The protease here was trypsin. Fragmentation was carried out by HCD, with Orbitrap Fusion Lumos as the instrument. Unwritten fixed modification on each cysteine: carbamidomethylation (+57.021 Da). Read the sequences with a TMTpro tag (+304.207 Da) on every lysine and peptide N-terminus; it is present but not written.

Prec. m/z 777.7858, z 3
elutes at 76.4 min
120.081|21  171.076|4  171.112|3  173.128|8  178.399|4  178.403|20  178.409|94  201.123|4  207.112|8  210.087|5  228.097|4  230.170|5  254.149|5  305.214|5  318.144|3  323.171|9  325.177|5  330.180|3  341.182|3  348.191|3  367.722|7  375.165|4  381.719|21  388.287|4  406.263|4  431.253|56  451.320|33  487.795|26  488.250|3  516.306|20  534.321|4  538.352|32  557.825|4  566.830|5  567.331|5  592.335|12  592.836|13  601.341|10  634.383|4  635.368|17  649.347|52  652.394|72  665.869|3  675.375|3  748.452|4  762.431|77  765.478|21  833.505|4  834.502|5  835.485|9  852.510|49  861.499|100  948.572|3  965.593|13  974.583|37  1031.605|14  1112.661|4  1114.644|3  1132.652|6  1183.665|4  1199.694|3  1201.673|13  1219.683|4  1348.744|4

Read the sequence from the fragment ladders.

Precursor at m/z 777.7858 and 3+, hence neutral mass 2330.336 Da.

y series | from C-terminus | start H2O + H+ (19.018):
y1 451.320: +432.302 = K(+304.21)
y2 538.352: +87.032 = S
y3 652.394: +114.042 = N
y4 765.478: +113.084 = L/I
y5 852.510: +87.032 = S
y6 965.593: +113.083 = L/I
y7 1112.661: +147.068 = F
y8 1199.694: +87.033 = S
MH+ minus the last y ion: 1131.65 = an unresolved gap

b series, N-terminal end first, starting from the mass of a proton (1.007):
b1 406.263: +405.256 = T with the terminal +304.21
b2 534.321: +128.058 = Q
b3 649.347: +115.026 = D
b4 762.431: +113.084 = L/I
b5 861.499: +99.068 = V
b6 974.583: +113.084 = L/I
b7 1031.605: +57.022 = G
b8 1132.652: +101.047 = T
b9 1219.683: +87.031 = S

The matching peptide is TQDIVLGTSFLSINSK; 2330.334 Da is its calculated mass. The ladders do not distinguish L from I.

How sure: 99%
Interpreted peaks: 451.320 [y1], 538.352 [y2], 652.394 [y3], 765.478 [y4], 852.510 [y5], 965.593 [y6], 1112.661 [y7], 1199.694 [y8], 406.263 [b1], 534.321 [b2], 649.347 [b3], 762.431 [b4], 861.499 [b5], 974.583 [b6], 1031.605 [b7], 1132.652 [b8], 1219.683 [b9], 634.383 [y3-18], 635.368 [y3-17], 748.452 [y4-17], 834.502 [y5-18], 835.485 [y5-17], 948.572 [y6-17], 516.306 [b2-18], 1114.644 [b8-18], 1201.673 [b9-18], 1348.744 [b10-18], 833.505 [a5], 171.112 [internal LG], 173.128 [internal LS-28], 201.123 [internal LS], 330.180 [internal SFL-18], 348.191 [internal SFL], 120.081 [immonium F], 305.214 [intact tag]